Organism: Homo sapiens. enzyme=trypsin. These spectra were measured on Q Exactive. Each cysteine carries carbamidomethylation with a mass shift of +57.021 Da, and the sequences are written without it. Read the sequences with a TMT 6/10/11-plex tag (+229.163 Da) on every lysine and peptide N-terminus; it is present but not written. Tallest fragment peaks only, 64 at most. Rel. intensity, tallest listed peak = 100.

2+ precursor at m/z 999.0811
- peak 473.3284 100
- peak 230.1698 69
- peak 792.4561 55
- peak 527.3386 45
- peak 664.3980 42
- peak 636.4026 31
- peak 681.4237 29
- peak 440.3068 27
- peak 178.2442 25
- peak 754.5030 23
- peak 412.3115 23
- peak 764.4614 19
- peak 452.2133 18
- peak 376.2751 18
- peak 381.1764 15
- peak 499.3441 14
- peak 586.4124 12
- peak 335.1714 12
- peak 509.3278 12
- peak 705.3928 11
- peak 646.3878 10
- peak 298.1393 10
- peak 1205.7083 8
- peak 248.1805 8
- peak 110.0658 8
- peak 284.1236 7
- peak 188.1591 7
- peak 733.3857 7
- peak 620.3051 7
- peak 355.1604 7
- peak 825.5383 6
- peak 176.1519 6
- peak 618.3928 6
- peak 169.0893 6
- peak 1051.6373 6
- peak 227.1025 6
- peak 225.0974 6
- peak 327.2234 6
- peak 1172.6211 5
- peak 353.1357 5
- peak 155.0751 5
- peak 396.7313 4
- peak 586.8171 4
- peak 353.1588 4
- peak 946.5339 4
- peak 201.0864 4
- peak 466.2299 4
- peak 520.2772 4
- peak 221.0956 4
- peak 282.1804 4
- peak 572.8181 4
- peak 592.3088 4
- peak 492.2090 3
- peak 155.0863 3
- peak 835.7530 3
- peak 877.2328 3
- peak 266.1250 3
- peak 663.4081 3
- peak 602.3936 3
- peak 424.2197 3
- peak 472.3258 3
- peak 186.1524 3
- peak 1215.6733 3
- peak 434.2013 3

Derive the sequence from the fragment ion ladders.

Taking the precursor at m/z 999.0811 with its charge of 2+, we get a neutral mass of 1996.148 Da.

Beginning at water plus a proton (19.018), read the y ions from the C-terminus:
y1 376.2751: +357.2573 = K(+229.16)
y2 473.3284: +97.0533 = P
y3 586.4124: +113.0840 = L/I
y5 754.5030: +168.0906 = a gap that could be A + P
y6 825.5383: +71.0353 = A
y8 1051.6373: +226.0990 = a gap that could be E + P
y10 1205.7083: +154.0710 = a gap that could be G + P
The gap from the last y ion to the whole peptide (MH+) is 791.45, which corresponds to a stretch of undetermined residues

In the b series, reading runs from the N-terminus and begins at a proton (1.007):
b1 327.2234: +326.2161 = P with the terminal +229.16
b2 440.3068: +113.0834 = L/I
b3 527.3386: +87.0318 = S
b4 664.3980: +137.0594 = H
b5 792.4561: +128.0581 = Q
b7 946.5339: +154.0778 = a gap that could be G + P
b9 1172.6211: +226.0872 = a gap that could be E + P

That gives PLSHQ[154.0778][226.0872]A[168.0906]LPK; these steps do not settle the rest. Read L as L or I.

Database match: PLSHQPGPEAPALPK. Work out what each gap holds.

154.0778 = PG (calculated 154.074)
226.0872 = PE (calculated 226.095)
168.0906 = PA (calculated 168.090)
Its calculated mass is 1996.151 Da, and the precursor gives 1996.148.

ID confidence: 99%
Marked peaks: EA internal = 201.0864 | SH internal = 225.0974 | PE internal = 227.1025 | tag ion = 230.1698 | HQ internal = 266.1250 | PAL internal = 282.1804 | GPE internal = 284.1236 | PEA internal = 298.1393 | b1 = 327.2234 | SHQ internal = 353.1588 | GPEA internal = 355.1604 | y1 = 376.2751 | PGPE internal = 381.1764 | a2 = 412.3115 | b2 = 440.3068 | PGPEA internal = 452.2133 | PEAPA internal = 466.2299 | y2 = 473.3284 | a3 = 499.3441 | b3-18 = 509.3278 | b3 = 527.3386 | y3 = 586.4124 | b9^2 = 586.8171 | a4 = 636.4026 | b4-18 = 646.3878 | b4 = 664.3980 | y5 = 754.5030 | a5 = 764.4614 | b5 = 792.4561 | y6 = 825.5383 | b7 = 946.5339 | y8 = 1051.6373 | b9 = 1172.6211 | y10 = 1205.7083